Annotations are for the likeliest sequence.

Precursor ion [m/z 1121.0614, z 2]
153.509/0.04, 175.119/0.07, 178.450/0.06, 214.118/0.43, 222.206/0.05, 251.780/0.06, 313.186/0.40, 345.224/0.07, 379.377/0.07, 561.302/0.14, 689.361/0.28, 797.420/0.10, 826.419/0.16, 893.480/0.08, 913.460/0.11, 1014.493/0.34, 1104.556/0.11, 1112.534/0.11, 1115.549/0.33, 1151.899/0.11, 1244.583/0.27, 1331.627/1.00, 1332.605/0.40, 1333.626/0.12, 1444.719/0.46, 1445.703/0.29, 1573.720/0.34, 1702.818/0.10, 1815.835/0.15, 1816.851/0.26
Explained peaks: y1 +R = 175.119, y3 +GI = 345.224, y5 +SE = 561.302, y6 +Q = 689.361, y7 +H = 826.419, y8 +S = 913.460, y9 +T = 1014.493, y10 +T = 1115.549, y11 +E = 1244.583, y12 +S = 1331.627, y13 +I = 1444.719, y14 +E = 1573.720, y16 +NQ = 1815.835, b2 +VN = 214.118, b3 +V = 313.186, b7 = 797.420, b8-NH3 = 893.480, prec-NH3²⁺ = 1112.534, y16 isotope = 1816.851
Peptide candidates:
1. VNVLNQEISETTSHQSEGIR, probability 99%
Theoretical neutral mass: 2240.1033 Da
Error: +2.2 ppm
Share of listed intensity explained: 78%
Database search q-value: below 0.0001
Protein match: Methyl-accepting chemotaxis protein (Bd3092, Q6MIQ9)
Organism: Bdellovibrio bacteriovorus
Precursor neutral mass: 2240.108 Da
Order not fixed by the main ion series: V1-N2, N5-Q6, S16-E17, G18-I19

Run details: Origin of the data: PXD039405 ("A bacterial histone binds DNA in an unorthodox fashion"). Protease: trypsin. Frag. method: HCD.